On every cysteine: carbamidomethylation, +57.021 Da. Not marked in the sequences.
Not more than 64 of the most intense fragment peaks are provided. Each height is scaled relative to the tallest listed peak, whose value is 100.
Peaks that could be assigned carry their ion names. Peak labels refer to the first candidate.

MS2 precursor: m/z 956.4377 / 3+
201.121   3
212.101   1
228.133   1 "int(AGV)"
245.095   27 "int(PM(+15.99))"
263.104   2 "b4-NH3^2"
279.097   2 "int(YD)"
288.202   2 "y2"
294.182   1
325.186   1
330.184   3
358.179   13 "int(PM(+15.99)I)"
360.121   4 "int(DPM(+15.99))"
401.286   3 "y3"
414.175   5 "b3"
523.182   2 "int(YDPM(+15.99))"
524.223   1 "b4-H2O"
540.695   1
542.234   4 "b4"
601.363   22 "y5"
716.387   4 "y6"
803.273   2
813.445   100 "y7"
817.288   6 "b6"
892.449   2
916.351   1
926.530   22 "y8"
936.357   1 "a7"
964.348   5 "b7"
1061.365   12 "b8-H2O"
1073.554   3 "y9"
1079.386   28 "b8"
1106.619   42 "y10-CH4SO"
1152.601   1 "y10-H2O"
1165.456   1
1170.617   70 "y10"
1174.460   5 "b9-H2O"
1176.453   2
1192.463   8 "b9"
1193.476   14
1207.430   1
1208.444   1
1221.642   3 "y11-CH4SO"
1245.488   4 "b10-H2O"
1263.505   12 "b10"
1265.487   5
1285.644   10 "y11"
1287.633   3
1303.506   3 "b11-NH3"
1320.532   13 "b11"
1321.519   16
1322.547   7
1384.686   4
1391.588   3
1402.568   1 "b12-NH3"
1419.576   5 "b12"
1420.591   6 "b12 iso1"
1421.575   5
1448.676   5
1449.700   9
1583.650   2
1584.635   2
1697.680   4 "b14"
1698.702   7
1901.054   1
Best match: EFHQCDFDIAGVYDPM(+15.99)IPDAEILR
Probability correct: 0.99
Alternatives: none
Chemical formula: C127H187N31O41S2; Monoisotopic mass: 2866.2942 Da; Error: -1.0 ppm; Source protein: Histidine--tRNA ligase, mitochondrial (SMACR_05873, A0A8S8ZJA7); Precursor neutral mass: 2866.291 Da

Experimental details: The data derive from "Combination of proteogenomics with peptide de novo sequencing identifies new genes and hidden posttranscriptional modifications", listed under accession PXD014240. The specimen is from Sordaria macrospora. Proteogenomics study refining the genome annotation of the model fungus Sordaria macrospora by combining database searches, six-frame translation and de novo peptide sequencing. Wild-type mycelium was grown in different media (BMM, CM, SWG) and for different times (2 to 7 days) to cover developmental and physiological states, including detection of A-to-I RNA editing events. Sample conditions: strain: R19027 (wild type); genotype: wild type; genome: PRJNA391581; material: mycelium; time: 7 days; medium: BMM liquid medium; method: trypsin digestion, pH 8. The proteins were cleaved with trypsin.